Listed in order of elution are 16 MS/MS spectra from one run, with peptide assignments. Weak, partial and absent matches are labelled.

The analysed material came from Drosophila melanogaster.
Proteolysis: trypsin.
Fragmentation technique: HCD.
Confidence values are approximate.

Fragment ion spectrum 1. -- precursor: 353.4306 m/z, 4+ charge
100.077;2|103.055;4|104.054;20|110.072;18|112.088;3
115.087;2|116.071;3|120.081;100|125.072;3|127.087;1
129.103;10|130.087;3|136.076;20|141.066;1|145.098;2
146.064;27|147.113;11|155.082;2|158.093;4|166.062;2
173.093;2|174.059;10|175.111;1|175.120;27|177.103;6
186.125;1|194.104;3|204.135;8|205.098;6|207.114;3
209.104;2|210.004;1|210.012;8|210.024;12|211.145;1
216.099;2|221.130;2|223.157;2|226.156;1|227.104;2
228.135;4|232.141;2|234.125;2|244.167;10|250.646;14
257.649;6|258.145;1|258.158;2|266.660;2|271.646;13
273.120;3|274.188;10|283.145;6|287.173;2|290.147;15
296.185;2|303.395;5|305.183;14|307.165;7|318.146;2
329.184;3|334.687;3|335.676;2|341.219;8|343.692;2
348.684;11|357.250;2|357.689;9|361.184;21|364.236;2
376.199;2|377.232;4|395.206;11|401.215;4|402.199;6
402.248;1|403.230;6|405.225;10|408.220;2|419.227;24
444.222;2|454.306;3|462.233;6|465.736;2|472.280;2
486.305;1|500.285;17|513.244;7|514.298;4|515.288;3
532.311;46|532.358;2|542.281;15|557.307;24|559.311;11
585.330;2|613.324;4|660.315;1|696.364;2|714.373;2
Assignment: RTFHATFSTADR at M+1 (99%)
Elemental formula: C61H92N20O19 | Share of listed intensity explained: 37%
Assignments: 175.120 = y1+, 290.147 = y2+, 361.184 = y3+, 462.233 = y4+, 258.158 = b2+, 405.225 = b3+, 542.281 = b4+, 271.646 = b4++, 613.324 = b5+, 307.165 = b5++, 714.373 = b6+, 357.689 = b6++, 158.093 = y1-NH3+, 273.120 = y2-NH3+, 444.222 = y4-H2O+, 696.364 = b6-H2O+, 348.684 = b6-H2O++, 465.736 = b8-H2O++, 377.232 = a3+, 585.330 = a5+, 110.072 = immonium H, 112.088 = immonium R-NH3, 120.081 = immonium F

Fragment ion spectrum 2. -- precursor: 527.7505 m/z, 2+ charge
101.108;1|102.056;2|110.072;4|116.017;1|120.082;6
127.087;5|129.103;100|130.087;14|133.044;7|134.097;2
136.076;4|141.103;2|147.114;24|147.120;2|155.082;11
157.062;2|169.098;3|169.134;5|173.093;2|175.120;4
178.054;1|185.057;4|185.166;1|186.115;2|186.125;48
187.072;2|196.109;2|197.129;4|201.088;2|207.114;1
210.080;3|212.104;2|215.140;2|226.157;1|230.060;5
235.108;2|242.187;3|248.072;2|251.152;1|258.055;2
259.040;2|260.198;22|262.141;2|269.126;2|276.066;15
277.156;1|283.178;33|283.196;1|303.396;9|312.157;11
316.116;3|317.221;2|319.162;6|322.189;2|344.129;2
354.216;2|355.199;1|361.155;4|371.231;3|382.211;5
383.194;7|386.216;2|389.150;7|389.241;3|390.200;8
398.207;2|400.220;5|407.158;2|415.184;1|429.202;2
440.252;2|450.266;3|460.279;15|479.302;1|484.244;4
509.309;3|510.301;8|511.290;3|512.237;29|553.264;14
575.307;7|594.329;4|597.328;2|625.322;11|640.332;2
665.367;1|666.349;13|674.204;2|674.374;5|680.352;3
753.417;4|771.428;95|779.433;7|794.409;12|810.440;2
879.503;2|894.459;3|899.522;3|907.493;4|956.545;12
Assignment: C(+57.02)DIIYAGDK (99%)
Elemental formula: C45H71N11O16S | Share of listed intensity explained: 32%
Assignments: 147.114 = y1+, 262.141 = y2+, 319.162 = y3+, 390.200 = y4+, 553.264 = y5+, 666.349 = y6+, 779.433 = y7+, 894.459 = y8+, 276.066 = b2+, 389.150 = b3+, 129.103 = y1-H2O+, 130.087 = y1-NH3+, 258.055 = b2-H2O+, 133.044 = a1+, 248.072 = a2+, 361.155 = a3+, 101.108 = immonium K, 136.076 = immonium Y

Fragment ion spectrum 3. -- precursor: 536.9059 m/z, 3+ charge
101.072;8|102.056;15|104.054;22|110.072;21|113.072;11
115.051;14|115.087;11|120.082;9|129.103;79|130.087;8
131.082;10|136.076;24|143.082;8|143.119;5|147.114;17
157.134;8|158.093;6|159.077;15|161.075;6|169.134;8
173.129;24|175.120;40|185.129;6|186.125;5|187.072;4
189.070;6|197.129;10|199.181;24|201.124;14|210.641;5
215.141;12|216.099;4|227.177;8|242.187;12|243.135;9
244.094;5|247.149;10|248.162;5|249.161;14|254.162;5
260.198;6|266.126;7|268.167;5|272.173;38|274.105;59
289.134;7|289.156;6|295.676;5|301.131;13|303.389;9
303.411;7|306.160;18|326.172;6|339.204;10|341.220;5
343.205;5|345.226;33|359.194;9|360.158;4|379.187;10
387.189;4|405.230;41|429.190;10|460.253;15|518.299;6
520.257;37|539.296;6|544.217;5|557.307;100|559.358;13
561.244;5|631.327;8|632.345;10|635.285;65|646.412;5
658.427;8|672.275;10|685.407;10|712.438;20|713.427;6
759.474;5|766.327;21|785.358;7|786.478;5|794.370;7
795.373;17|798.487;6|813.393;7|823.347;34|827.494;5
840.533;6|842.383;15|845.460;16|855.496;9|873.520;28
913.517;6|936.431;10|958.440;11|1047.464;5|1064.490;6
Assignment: GGEYHQLGMDDVMR at M+1 (99%)
Elemental formula: C66H102N20O23S2 | Share of listed intensity explained: 32%
Assignments: 175.120 = y1+, 306.160 = y2+, 405.230 = y3+, 520.257 = y4+, 635.285 = y5+, 766.327 = y6+, 823.347 = y7+, 936.431 = y8+, 1064.490 = y9+, 115.051 = b2+, 244.094 = b3+, 544.217 = b5+, 672.275 = b6+, 785.358 = b7+, 842.383 = b8+, 158.093 = y1-NH3+, 289.134 = y2-NH3+, 1047.464 = y9-NH3+, 216.099 = a3+, 429.190 = int(YHQ), 101.072 = immonium Q, 102.056 = immonium E, 104.054 = immonium M, 110.072 = immonium H, 136.076 = immonium Y

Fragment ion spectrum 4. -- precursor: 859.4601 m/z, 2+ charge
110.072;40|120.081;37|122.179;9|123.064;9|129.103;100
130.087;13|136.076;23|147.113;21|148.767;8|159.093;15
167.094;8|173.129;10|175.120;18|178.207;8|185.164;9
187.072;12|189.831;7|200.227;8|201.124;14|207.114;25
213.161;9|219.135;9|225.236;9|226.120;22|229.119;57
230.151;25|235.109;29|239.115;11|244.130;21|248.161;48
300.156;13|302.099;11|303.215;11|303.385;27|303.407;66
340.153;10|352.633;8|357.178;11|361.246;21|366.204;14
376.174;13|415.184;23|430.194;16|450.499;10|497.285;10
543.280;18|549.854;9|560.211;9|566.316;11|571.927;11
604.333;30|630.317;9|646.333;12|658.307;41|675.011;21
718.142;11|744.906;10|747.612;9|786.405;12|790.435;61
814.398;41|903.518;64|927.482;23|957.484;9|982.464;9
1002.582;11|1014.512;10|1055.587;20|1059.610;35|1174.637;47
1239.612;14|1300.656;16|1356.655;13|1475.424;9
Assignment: LDADKDGVISVNEITK at M+1 (99%)
Elemental formula: C73H125N19O28 | Share of listed intensity explained: 55%
Assignments: 147.113 = y1+, 248.161 = y2+, 361.246 = y3+, 604.333 = y5+, 790.435 = y7+, 903.518 = y8+, 1002.582 = y9+, 1059.610 = y10+, 1174.637 = y11+, 744.906 = y14++, 229.119 = b2+, 300.156 = b3+, 415.184 = b4+, 543.280 = b5+, 658.307 = b6+, 814.398 = b8+, 927.482 = b9+, 1014.512 = b10+, 129.103 = y1-H2O+, 130.087 = y1-NH3+, 230.151 = y2-H2O+, 201.124 = a2+, 786.405 = a8+, 185.164 = int(VI-CO), 187.072 = int(DA), 213.161 = int(VI), 244.130 = int(DK), 302.099 = int(DAD), 357.178 = int(NEI), 430.194 = int(DADK)

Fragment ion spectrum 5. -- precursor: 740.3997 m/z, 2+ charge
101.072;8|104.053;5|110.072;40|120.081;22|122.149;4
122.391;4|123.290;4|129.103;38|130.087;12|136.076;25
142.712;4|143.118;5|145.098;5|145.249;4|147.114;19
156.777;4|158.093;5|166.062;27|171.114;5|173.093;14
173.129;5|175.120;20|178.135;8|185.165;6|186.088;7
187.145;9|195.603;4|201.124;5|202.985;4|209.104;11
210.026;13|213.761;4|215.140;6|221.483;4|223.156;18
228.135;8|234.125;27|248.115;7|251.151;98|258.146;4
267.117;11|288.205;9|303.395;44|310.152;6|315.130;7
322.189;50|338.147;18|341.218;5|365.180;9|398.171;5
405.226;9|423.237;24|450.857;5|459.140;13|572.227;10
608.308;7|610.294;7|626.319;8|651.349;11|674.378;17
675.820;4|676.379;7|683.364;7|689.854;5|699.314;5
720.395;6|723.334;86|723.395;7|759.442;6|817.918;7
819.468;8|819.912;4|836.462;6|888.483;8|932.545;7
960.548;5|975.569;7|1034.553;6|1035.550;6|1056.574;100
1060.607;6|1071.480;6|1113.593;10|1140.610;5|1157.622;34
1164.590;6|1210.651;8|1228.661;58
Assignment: LHATPAESALAELR at M+1 (90%)
Elemental formula: C64H107N19O21 | Share of listed intensity explained: 43%
Assignments: 175.120 = y1+, 288.205 = y2+, 759.442 = y7+, 888.483 = y8+, 1056.574 = y10+, 1157.622 = y11+, 1228.661 = y12+, 683.364 = y13++, 251.151 = b2+, 322.189 = b3+, 423.237 = b4+, 158.093 = y1-NH3+, 1210.651 = y12-H2O+, 405.226 = b4-H2O+, 223.156 = a2+, 145.098 = int(AT-CO), 173.093 = int(AT), 209.104 = int(HA), 310.152 = int(HAT), 110.072 = immonium H

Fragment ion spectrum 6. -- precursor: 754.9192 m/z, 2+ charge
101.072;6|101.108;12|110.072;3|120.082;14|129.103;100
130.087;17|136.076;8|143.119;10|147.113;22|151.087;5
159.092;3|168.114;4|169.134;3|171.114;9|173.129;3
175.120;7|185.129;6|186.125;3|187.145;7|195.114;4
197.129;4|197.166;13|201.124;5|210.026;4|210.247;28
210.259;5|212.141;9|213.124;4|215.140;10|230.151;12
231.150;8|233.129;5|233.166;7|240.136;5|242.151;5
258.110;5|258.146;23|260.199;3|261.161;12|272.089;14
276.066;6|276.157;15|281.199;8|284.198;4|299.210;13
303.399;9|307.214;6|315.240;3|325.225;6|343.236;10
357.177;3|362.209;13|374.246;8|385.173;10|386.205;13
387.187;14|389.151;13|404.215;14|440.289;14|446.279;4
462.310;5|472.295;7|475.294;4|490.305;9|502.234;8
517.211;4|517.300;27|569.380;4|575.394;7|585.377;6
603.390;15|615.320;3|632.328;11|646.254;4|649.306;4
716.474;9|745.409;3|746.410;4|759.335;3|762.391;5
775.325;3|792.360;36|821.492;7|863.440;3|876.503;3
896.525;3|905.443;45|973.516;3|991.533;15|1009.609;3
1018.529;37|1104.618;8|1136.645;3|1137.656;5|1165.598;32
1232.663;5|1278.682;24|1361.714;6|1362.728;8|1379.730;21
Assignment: KTLFLLC(+57.02)DIQEK at M+1 (99%)
Elemental formula: C68H114N16O20S | Share of listed intensity explained: 72%
Assignments: 147.113 = y1+, 276.157 = y2+, 404.215 = y3+, 517.300 = y4+, 632.328 = y5+, 792.360 = y6+, 905.443 = y7+, 1018.529 = y8+, 1165.598 = y9+, 1278.682 = y10+, 1379.730 = y11+, 230.151 = b2+, 343.236 = b3+, 490.305 = b4+, 603.390 = b5+, 716.474 = b6+, 876.503 = b7+, 991.533 = b8+, 1104.618 = b9+, 1361.714 = b11+, 129.103 = y1-H2O+, 130.087 = y1-NH3+, 258.146 = y2-H2O+, 386.205 = y3-H2O+, 387.187 = y3-NH3+, 212.141 = b2-H2O+, 213.124 = b2-NH3+, 325.225 = b3-H2O+, 472.295 = b4-H2O+, 585.377 = b5-H2O+, 973.516 = b8-H2O+, 101.108 = a1+, 315.240 = a3+, 462.310 = a4+, 575.394 = a5+, 745.409 = precursor-H2O++, 187.145 = int(TL-CO), 197.129 = int(TL-H2O), 215.140 = int(TL), 233.166 = int(LF-CO), 242.151 = int(IQ), 258.110 = int(QE), 261.161 = int(LF), 276.066 = int(C(+57.02)D), 357.177 = int(DIQ), 362.209 = int(TLF), 374.246 = int(LFL), 389.151 = int(LC(+57.02)D), 475.294 = int(TLFL), 502.234 = int(LLC(+57.02)D), 517.211 = int(C(+57.02)DIQ), 101.072 = immonium Q, 120.082 = immonium F, 1362.728 = b11+ iso1

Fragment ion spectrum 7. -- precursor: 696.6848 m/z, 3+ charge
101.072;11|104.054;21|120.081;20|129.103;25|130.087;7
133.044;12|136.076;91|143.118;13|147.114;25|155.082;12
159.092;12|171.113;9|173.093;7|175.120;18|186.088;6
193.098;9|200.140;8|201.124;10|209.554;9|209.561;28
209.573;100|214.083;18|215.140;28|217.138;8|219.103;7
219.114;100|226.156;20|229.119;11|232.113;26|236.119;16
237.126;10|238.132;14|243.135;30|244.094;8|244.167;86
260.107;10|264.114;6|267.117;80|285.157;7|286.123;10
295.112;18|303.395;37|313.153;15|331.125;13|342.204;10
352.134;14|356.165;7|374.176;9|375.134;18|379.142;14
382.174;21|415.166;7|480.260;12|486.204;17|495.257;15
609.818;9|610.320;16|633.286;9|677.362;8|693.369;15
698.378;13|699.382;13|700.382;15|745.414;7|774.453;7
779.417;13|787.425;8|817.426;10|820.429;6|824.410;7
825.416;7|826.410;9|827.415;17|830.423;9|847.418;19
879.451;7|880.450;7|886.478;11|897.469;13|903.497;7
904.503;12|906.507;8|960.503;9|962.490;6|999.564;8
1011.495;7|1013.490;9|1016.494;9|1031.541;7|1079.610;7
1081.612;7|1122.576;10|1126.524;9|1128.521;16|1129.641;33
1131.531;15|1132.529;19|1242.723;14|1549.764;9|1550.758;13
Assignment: YMGYSNEIGESFRPLVPK at M+1 (80%); else YMGYSN(+0.98)EIGESFRPLVPK (5%)
Deamidation and a 13C precursor both add about 1 Da.
Assignments (best match): 147.114 = y1+, 244.167 = y2+, 1129.641 = y10+, 1242.723 = y11+, 962.490 = y17++, 295.112 = b2+, 352.134 = b3+, 129.103 = y1-H2O+, 130.087 = y1-NH3+, 226.156 = y2-H2O+, 267.117 = a2+, 331.125 = int(SNE), 104.054 = immonium M, 120.081 = immonium F, 136.076 = immonium Y

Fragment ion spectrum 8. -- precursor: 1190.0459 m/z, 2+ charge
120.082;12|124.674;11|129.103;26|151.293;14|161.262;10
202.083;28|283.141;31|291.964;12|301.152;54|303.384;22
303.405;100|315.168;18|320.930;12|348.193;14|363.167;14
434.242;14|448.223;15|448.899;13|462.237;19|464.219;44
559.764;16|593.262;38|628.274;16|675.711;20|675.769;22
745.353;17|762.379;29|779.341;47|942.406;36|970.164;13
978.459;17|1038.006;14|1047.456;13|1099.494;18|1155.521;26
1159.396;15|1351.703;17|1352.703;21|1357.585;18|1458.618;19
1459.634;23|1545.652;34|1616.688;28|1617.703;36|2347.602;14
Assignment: NSVFTNVASTSDGGVYWEGMEK at M+1 (99%)
Elemental formula: C103H152N26O37S | Share of listed intensity explained: 60%
Assignments: 464.219 = y4+, 593.262 = y5+, 779.341 = y6+, 942.406 = y7+, 1155.521 = y10+, 1357.585 = y12+, 1458.618 = y13+, 1545.652 = y14+, 1616.688 = y15+, 202.083 = b2+, 301.152 = b3+, 448.223 = b4+, 762.379 = b7+, 129.103 = y1-H2O+, 283.141 = b3-H2O+, 745.353 = b7-NH3+, 315.168 = int(TNV), 348.193 = int(VFT), 363.167 = int(FTN), 462.237 = int(VFTN), 120.082 = immonium F, 1459.634 = y13+ iso1, 1617.703 = y15+ iso1

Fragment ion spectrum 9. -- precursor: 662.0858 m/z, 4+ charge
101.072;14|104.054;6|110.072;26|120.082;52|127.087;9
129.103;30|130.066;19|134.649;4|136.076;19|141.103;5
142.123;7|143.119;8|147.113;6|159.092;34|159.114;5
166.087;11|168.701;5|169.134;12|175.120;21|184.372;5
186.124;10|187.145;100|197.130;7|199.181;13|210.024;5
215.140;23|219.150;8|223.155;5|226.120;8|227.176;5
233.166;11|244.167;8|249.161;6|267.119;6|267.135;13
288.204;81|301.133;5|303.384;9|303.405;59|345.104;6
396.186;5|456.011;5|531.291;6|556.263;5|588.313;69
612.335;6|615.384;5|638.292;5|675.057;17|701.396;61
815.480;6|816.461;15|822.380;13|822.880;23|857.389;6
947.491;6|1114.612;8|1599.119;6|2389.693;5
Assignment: TIDNDKWENYHLNWLLGQDIR at M+2 (90%)
Elemental formula: C119H175N33O36 | Share of listed intensity explained: 56%
Assignments: 175.120 = y1+, 288.204 = y2+, 531.291 = y4+, 588.313 = y5+, 701.396 = y6+, 1114.612 = y9+, 215.140 = b2+, 822.380 = b13++, 197.130 = b2-H2O+, 187.145 = a2+, 199.181 = int(LL-CO), 227.176 = int(LL), 301.133 = int(YH), 345.104 = int(DND), 101.072 = immonium Q, 110.072 = immonium H, 136.076 = immonium Y, 159.092 = immonium W, 822.880 = b13++ iso1

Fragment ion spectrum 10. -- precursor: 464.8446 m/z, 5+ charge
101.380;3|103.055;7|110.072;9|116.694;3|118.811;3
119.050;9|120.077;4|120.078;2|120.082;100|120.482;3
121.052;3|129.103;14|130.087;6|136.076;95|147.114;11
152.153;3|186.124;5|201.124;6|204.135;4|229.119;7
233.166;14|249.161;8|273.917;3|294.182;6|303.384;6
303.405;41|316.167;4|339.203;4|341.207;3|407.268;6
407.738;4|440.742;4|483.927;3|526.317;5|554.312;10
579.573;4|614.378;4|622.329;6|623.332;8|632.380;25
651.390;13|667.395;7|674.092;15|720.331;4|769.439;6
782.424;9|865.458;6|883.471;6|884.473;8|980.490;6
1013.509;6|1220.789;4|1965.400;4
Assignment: FLHGVLDTYFIDEHPQLFK at M+1 (99%)
Elemental formula: C112H159N25O29 | Share of listed intensity explained: 68%
Assignments: 147.114 = y1+, 294.182 = y2+, 407.268 = y3+, 204.135 = y3++, 632.380 = y5+, 769.439 = y6+, 1013.509 = y8+, 622.329 = y15+++, 554.312 = b5+, 667.395 = b6+, 782.424 = b7+, 883.471 = b8+, 129.103 = y1-H2O+, 130.087 = y1-NH3+, 440.742 = y7-H2O++, 865.458 = b8-H2O+, 233.166 = a2+, 526.317 = a5+, 201.124 = int(LD-CO), 229.119 = int(LD), 339.203 = int(PQL), 110.072 = immonium H, 120.082 = immonium F, 136.076 = immonium Y, 884.473 = b8+ iso1

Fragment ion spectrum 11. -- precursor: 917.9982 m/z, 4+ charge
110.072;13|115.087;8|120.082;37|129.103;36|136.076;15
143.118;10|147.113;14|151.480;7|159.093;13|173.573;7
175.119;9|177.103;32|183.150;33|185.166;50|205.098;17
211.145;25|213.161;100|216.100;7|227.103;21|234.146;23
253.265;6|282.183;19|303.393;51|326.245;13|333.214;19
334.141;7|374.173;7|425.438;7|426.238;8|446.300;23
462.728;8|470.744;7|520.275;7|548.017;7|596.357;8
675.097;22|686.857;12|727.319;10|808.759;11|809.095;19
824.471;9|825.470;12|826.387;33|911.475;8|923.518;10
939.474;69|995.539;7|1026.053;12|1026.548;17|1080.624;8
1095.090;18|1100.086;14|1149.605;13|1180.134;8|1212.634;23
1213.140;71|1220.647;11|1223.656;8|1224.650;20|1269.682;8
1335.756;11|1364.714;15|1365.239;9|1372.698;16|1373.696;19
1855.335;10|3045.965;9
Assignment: GFEAGQHVIPLASGLGTWTTHAVYKEDQLLIVSK at M+3 (90%)
Elemental formula: C168H261N43O49 | Share of listed intensity explained: 42%
Assignments: 147.113 = y1+, 234.146 = y2+, 333.214 = y3+, 446.300 = y4+, 1335.756 = y11+, 1095.090 = y19++, 1180.134 = y21++, 1223.656 = y22++, 205.098 = b2+, 334.141 = b3+, 727.319 = b7+, 826.387 = b8+, 939.474 = b9+, 1149.605 = b11+, 1220.647 = b12+, 1364.714 = b14+, 911.475 = b18++, 129.103 = y1-H2O+, 177.103 = a2+, 216.100 = int(ASG), 282.183 = int(PLA), 326.245 = int(LIV), 426.238 = int(PLASG), 520.275 = int(VYKE), 110.072 = immonium H, 120.082 = immonium F, 136.076 = immonium Y, 159.093 = immonium W

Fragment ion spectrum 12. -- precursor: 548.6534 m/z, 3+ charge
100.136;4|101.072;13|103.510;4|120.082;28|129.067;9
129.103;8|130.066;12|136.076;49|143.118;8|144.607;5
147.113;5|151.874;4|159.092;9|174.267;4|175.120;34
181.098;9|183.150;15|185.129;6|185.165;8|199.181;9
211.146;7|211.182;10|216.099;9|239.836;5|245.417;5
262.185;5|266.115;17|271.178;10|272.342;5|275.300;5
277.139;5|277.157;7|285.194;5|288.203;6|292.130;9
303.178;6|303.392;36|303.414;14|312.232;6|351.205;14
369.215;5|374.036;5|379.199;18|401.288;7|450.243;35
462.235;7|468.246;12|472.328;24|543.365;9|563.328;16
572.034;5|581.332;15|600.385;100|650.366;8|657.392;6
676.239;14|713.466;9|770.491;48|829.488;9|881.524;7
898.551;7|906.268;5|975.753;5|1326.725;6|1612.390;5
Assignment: EGPLALYQGIGAALLR at M+2 (99%)
Elemental formula: C75H124N20O21 | Share of listed intensity explained: 61%
Assignments: 175.120 = y1+, 288.203 = y2+, 144.607 = y2++, 401.288 = y3+, 472.328 = y4+, 543.365 = y5+, 600.385 = y6+, 713.466 = y7+, 770.491 = y8+, 898.551 = y9+, 468.246 = b5+, 581.332 = b6+, 271.178 = y2-NH3+, 881.524 = y9-NH3+, 266.115 = b3-H2O+, 379.199 = b4-H2O+, 450.243 = b5-H2O+, 563.328 = b6-H2O+, 129.067 = int(GA), 183.150 = int(PL-CO), 185.129 = int(LA), 211.146 = int(PL), 277.157 = int(LY), 292.130 = int(YQ), 462.235 = int(LYQG), 101.072 = immonium Q, 136.076 = immonium Y

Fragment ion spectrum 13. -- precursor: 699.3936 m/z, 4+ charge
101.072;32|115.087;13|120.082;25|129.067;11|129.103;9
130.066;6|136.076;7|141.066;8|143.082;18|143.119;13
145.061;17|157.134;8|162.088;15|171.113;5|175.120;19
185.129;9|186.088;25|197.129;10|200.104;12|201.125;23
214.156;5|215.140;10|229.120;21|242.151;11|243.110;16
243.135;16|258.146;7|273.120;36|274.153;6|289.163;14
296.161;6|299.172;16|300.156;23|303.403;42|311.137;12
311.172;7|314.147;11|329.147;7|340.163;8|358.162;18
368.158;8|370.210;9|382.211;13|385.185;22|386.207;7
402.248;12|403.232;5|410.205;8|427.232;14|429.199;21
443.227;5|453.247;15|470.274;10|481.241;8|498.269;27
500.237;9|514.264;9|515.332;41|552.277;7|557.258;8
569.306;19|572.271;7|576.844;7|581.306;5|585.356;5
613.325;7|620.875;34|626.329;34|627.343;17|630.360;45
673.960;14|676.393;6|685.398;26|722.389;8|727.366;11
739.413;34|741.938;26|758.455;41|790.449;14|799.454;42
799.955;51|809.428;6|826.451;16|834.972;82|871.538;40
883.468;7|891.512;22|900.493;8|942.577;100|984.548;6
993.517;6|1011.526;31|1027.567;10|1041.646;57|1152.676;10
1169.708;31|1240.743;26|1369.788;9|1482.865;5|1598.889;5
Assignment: AAGGQIAGISGQLADLEAQVALKDLLNR at M+2 (99%)
Elemental formula: C120H206N36O40 | Share of listed intensity explained: 82%
Assignments: 175.120 = y1+, 289.163 = y2+, 402.248 = y3+, 515.332 = y4+, 630.360 = y5+, 758.455 = y6+, 871.538 = y7+, 942.577 = y8+, 1041.646 = y9+, 1169.708 = y10+, 585.356 = y10++, 1240.743 = y11+, 620.875 = y11++, 1369.788 = y12+, 685.398 = y12++, 1482.865 = y13+, 741.938 = y13++, 799.454 = y14++, 834.972 = y15++, 891.512 = y16++, 1027.567 = y19++, 143.082 = b2+, 200.104 = b3+, 385.185 = b5+, 498.269 = b6+, 569.306 = b7+, 626.329 = b8+, 739.413 = b9+, 826.451 = b10+, 883.468 = b11+, 1011.526 = b12+, 1152.676 = y10-NH3+, 576.844 = y10-NH3++, 676.393 = y12-H2O++, 790.449 = y14-H2O++, 368.158 = b5-NH3+, 481.241 = b6-NH3+, 552.277 = b7-NH3+, 722.389 = b9-NH3+, 993.517 = b12-H2O+, 115.087 = a2+, 470.274 = a6+, 129.067 = int(AG), 143.119 = int(GI-CO), 145.061 = int(SG), 157.134 = int(IA-CO), 171.113 = int(GI), 185.129 = int(IA), 186.088 = int(GQ), 201.125 = int(IS), 214.156 = int(QI-CO), 215.140 = int(LE-CO), 229.120 = int(DL), 242.151 = int(QI), 243.110 = int(GGQ), 243.135 = int(LE), 258.146 = int(GIS), 273.120 = int(SGQ), 299.172 = int(GQI), 300.156 = int(LAD), 311.137 = int(EAQ-H2O), 314.147 = int(AGGQ), 329.147 = int(EAQ), 358.162 = int(DLE), 370.210 = int(GQIA), 386.207 = int(ISGQ), 429.199 = int(ADLE), 101.072 = immonium Q, 799.955 = y14++ iso1

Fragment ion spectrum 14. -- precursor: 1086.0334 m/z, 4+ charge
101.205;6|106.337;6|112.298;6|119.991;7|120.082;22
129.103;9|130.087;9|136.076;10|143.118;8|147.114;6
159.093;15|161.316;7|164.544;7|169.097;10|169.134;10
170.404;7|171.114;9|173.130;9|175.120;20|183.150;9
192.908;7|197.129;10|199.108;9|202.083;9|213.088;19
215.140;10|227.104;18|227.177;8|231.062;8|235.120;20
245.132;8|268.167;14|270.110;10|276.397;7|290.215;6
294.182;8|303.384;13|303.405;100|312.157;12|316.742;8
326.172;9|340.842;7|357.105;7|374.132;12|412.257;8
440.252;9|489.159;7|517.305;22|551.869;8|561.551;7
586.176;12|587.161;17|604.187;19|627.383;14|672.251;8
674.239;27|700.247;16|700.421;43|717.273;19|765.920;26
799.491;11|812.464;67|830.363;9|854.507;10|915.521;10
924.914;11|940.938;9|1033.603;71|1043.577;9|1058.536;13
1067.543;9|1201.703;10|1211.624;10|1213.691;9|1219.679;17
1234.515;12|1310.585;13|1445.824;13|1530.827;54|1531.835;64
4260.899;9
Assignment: DDSNGDIIMGPDLMSDQDTHLPATVAVPDVWPHVPLLAMR at M+2 (85%)
Elemental formula: C189H296N50O61S3 | Share of listed intensity explained: 42%
Assignments: 175.120 = y1+, 700.421 = y6+, 799.491 = y7+, 1033.603 = y9+, 517.305 = y9++, 1219.679 = y10+, 440.252 = y11+++, 1530.827 = y13+, 765.920 = y13++, 231.062 = b2+, 489.159 = b5+, 604.187 = b6+, 717.273 = b7+, 830.363 = b8+, 586.176 = b6-H2O+, 587.161 = b6-NH3+, 700.247 = b7-NH3+, 268.167 = int(AVP), 270.110 = int(GPD), 312.157 = int(VPD), 326.172 = int(PDL), 374.132 = int(DSNG), 159.093 = immonium W, 1531.835 = y13+ iso1

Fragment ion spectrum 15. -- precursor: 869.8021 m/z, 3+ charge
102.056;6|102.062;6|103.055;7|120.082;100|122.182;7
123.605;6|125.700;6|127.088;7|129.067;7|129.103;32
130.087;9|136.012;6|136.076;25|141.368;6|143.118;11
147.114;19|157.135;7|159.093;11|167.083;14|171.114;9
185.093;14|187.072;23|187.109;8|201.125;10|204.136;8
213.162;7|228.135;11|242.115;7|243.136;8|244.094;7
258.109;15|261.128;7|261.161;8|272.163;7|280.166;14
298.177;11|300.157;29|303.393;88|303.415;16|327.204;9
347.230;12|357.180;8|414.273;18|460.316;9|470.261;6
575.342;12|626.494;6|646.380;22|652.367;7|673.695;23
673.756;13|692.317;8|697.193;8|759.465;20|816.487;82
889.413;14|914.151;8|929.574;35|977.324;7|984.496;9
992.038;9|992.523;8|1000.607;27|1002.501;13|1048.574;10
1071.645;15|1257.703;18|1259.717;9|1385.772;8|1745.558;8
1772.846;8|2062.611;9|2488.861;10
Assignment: SFKDYTFLFAGAGEAAIGIADLTVK at M+2 (90%)
Elemental formula: C122H185N27O36 | Share of listed intensity explained: 57%
Assignments: 147.114 = y1+, 347.230 = y3+, 460.316 = y4+, 575.342 = y5+, 646.380 = y6+, 759.465 = y7+, 816.487 = y8+, 929.574 = y9+, 1000.607 = y10+, 1071.645 = y11+, 1257.703 = y13+, 1385.772 = y15+, 889.413 = b7+, 1002.501 = b8+, 129.103 = y1-H2O+, 130.087 = y1-NH3+, 984.496 = b8-H2O+, 1772.846 = b17-NH3+, 129.067 = int(AG), 143.118 = int(IG-CO), 171.114 = int(IG), 187.072 = int(GE), 201.125 = int(TV), 258.109 = int(AGE), 261.161 = int(FL), 300.157 = int(IAD), 357.180 = int(GIAD), 102.056 = immonium E, 120.082 = immonium F, 136.076 = immonium Y

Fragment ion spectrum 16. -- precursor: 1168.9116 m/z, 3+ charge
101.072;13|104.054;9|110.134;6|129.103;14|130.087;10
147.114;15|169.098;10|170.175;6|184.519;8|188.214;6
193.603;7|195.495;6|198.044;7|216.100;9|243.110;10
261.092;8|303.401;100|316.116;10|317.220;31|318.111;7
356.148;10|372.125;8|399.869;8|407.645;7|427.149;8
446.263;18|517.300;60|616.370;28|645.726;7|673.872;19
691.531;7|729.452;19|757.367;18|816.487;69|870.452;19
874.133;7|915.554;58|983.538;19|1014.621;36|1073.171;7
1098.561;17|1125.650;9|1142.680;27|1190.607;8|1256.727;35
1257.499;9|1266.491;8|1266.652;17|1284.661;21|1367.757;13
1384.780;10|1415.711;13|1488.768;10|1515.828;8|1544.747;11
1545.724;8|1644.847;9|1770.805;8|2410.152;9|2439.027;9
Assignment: NTSFHGILLDSVMEGEEEMQNQVVSLVAEGIK at M+1 (99%)
Elemental formula: C150H243N39O53S2 | Share of listed intensity explained: 67%
Assignments: 147.114 = y1+, 317.220 = y3+, 446.263 = y4+, 517.300 = y5+, 616.370 = y6+, 729.452 = y7+, 816.487 = y8+, 915.554 = y9+, 1014.621 = y10+, 1142.680 = y11+, 1256.727 = y12+, 1384.780 = y13+, 1515.828 = y14+, 216.100 = b2+, 757.367 = b7+, 870.452 = b8+, 983.538 = b9+, 1098.561 = b10+, 1284.661 = b12+, 1415.711 = b13+, 1544.747 = b14+, 129.103 = y1-H2O+, 130.087 = y1-NH3+, 1125.650 = y11-NH3+, 1367.757 = y13-NH3+, 1266.652 = b12-H2O+, 243.110 = int(QN), 261.092 = int(ME), 316.116 = int(EGE), 318.111 = int(MEG), 101.072 = immonium Q, 104.054 = immonium M